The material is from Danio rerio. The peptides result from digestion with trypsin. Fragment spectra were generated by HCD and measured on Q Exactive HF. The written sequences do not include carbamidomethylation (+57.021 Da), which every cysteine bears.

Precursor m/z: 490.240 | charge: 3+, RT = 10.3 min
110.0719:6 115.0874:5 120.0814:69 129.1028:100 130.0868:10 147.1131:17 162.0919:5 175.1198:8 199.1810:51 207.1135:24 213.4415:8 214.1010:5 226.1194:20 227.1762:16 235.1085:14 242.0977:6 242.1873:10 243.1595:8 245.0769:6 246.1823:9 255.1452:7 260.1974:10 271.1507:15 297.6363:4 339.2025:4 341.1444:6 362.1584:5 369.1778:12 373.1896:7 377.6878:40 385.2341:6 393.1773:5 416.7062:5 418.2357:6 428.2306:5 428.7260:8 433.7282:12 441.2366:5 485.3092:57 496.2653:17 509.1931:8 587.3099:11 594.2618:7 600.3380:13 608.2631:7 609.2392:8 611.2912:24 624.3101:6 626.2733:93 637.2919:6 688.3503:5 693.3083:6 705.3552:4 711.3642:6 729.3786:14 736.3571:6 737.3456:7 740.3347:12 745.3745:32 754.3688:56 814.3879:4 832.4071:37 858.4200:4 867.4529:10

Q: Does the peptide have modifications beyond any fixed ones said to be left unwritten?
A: None to report.

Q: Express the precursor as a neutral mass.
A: It is 1467.698 Da, since (m/z − 1.00728) × 3 gives that value.

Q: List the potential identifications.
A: GGRPQDEEDPQIK (very high)

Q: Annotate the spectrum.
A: y1-H2O (129.1028), y1-NH3 (130.0868), y1 (147.1131), y2-H2O (242.1873), y4(2+) (243.1595), y2 (260.1974), b3 (271.1507), b6-NH3(2+) (297.6363), int PQI (339.2025), int PQD (341.1444), b7-NH3(2+) (362.1584), y4 (485.3092), b5 (496.2653), b6-NH3 (594.2618), y5 (600.3380), b6 (611.2912), y6-H2O (711.3642), y6 (729.3786), b7 (740.3347), y7 (858.4200)

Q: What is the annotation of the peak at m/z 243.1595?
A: m/z 243.1595 represents y4(2+), namely the last 4 residues (PQIK), charge 2+.

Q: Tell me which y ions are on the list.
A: y1, y2, y4, y5, y6 and y7.